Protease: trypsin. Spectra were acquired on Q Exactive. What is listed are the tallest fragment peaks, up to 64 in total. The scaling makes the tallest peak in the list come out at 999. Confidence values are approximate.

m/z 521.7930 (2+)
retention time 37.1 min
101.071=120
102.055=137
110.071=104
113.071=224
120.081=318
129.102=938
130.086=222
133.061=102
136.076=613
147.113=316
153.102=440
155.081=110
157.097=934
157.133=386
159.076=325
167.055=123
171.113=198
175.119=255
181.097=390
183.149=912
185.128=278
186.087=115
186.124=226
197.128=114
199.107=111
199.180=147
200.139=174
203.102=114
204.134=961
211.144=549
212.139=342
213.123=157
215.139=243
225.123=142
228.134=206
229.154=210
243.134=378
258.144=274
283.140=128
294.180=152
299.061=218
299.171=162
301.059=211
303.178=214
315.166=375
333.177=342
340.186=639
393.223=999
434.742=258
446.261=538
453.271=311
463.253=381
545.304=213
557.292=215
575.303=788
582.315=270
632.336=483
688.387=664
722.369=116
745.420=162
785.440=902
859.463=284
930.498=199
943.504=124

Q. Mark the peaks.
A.
147.113 y1 +K
204.134 y2 +G
333.177 y3 +E
446.261 y4 +L
575.303 y5 +E
688.387 y6 +I
785.440 y7 +P
393.223 y7^2+
943.504 y9 +GT
157.097 b2 +VG
258.144 b3 +T
130.086 y1-NH3
186.124 y2-H2O
315.166 y3-H2O
557.292 y5-H2O
434.742 y8-H2O^2+
463.253 y9-H2O^2+
129.102 a2
159.076 internal GT
171.113 internal TP-CO
181.097 internal TP-H2O
183.149 internal PI-CO
199.107 internal TP
211.144 internal PI
215.139 internal IE-CO
225.123 internal IE-H2O
243.134 internal IE
340.186 internal PIE
453.271 internal PIEL
582.315 internal PIELE
102.055 imm. E

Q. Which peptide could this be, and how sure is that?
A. VGTPIELEGK (99%)